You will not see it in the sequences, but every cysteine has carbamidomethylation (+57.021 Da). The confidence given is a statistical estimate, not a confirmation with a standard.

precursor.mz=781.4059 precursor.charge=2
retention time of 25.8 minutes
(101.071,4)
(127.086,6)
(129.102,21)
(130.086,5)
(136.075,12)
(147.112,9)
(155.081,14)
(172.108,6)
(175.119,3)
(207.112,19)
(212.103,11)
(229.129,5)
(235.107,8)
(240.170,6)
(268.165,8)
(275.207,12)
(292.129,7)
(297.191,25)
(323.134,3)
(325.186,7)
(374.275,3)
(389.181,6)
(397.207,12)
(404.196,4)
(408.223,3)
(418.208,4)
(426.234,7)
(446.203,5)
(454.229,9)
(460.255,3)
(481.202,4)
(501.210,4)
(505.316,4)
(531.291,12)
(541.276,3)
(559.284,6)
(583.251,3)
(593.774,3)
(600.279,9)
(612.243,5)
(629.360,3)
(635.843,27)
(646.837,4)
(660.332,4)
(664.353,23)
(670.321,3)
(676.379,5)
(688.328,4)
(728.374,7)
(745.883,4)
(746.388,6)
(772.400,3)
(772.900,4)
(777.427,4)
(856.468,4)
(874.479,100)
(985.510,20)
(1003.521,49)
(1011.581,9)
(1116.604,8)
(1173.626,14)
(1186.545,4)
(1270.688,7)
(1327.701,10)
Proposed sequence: AYGPGIEPTGNMVKK
Estimated probability: 0.99
Not ruled out: none in contention
Molecular formula: C69H112N18O21S
Monoisotopic mass: 1560.7970 Da
Precursor error: +0.1 ppm
Matched intensity: 81%
Measured neutral mass: 1560.797 Da
Assigned peaks: {"874.479": "y8", "1003.521": "y9", "635.843": "y12++", "664.353": "y13++", "129.102": "y1-H2O", "985.510": "y9-H2O", "207.112": "a2", "155.081": "internal GP", "1173.626": "y11", "136.075": "Y immonium", "275.207": "y2", "531.291": "a6", "397.207": "internal PGIE", "212.103": "internal GPG", "1327.701": "y13", "147.112": "y1", "600.279": "internal PTGNMV", "1116.604": "y10", "268.165": "internal PGI", "235.107": "b2", "1270.688": "y12", "325.186": "internal GPGI", "292.129": "b3", "389.181": "b4", "746.388": "y14++ isotope", "559.284": "b6", "127.086": "internal GP-CO", "676.379": "y6", "446.203": "b5", "130.086": "y1-NH3", "856.468": "y8-H2O", "688.328": "b7", "501.210": "internal PTGNM", "772.900": "precursor-H2O++ isotope", "777.427": "y7", "418.208": "a5", "745.883": "y14++", "505.316": "y4", "660.332": "a7", "374.275": "y3", "772.400": "precursor-H2O++", "541.276": "b6-H2O", "670.321": "b7-H2O"}

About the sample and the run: Species of origin: Homo sapiens. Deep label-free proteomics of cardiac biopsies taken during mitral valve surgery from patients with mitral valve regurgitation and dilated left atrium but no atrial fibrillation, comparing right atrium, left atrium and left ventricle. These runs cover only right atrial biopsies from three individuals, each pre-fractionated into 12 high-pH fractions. Experimental condition: material: right atrium biopsy; clinical group: mitral valve regurgitation; fraction: 11. Cleavage enzyme: trypsin. Acquisition: HCD on Q Exactive.